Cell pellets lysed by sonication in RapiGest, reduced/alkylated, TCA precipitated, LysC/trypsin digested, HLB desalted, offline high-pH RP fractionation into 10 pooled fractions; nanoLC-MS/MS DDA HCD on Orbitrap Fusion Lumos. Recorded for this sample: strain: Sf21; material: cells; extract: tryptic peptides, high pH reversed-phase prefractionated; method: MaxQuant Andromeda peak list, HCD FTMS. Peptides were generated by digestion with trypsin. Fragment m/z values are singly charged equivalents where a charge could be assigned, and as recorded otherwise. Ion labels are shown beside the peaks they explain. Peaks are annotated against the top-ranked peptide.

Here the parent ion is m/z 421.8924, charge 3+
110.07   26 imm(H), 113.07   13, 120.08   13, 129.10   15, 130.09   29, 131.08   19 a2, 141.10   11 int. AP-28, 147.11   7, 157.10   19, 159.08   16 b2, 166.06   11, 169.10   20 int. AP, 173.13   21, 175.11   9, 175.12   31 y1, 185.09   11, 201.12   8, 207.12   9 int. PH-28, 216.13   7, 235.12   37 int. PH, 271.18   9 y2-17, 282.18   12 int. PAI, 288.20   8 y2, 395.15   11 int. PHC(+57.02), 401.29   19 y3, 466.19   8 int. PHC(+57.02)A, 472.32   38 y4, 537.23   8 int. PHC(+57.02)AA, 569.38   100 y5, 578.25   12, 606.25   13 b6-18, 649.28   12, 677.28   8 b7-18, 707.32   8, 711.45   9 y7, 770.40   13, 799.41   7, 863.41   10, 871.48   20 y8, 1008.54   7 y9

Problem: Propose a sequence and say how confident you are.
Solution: GTPHC(+57.02)AAPAILR 99%